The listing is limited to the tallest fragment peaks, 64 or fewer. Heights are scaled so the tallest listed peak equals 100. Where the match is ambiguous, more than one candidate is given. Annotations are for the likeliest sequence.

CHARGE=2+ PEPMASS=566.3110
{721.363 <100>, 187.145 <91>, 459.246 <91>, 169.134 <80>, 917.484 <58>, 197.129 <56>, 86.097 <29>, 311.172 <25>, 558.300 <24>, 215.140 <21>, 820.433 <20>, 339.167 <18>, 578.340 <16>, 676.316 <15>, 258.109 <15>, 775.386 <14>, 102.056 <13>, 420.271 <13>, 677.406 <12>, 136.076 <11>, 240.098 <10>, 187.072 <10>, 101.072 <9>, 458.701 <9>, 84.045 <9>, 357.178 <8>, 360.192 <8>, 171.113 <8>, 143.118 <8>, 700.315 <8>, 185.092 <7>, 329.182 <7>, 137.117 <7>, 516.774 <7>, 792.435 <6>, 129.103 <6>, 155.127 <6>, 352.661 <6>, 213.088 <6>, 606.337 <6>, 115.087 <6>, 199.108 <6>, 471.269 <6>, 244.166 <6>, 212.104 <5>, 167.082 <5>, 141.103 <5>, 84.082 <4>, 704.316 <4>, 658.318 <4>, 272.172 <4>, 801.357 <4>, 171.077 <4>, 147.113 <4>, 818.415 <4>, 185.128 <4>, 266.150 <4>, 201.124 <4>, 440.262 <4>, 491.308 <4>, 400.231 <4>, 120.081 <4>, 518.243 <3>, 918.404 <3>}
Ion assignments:
84.045 → imm Q-NH3
86.097 → imm L/I
101.072 → imm Q
136.076 → imm Y
187.145 → a2
197.129 → b2-H2O
215.140 → b2
272.172 → y2
360.192 → int. PVY
400.231 → y3
459.246 → y8^2+
471.269 → y4
558.300 → y5
721.363 → y6
820.433 → y7
917.484 → y8
Best match: TIPVYSAQPR (confidence 99%)
Modified residues: none
Calculated monoisotopic mass: 1130.6084 Da
Precursor error: -0.8 ppm
Bonds covered: 7 of 9
Source protein: Transcriptional regulator QRICH1 (QRICH1, Q2TAL8)
Stretches of unproven order: T1-I2, P9-R10

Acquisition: The sample under study is from Homo sapiens. The study maps ATR-dependent phosphorylation in human cells under replication stress induced by hydroxyurea. U2OS cells were SILAC-labelled and treated with hydroxyurea with or without the ATR inhibitor VE-821 for 2 h. Phosphopeptides were quantified in two biological experiments. The sample: strain: U2OS; material: cells; time: 2 h; extract: TiO2 phosphopeptide enrichment; method: SILAC; Q Exactive; fraction: TiO2 round 2, SCX fraction 01. The spectra were recorded with HCD fragmentation.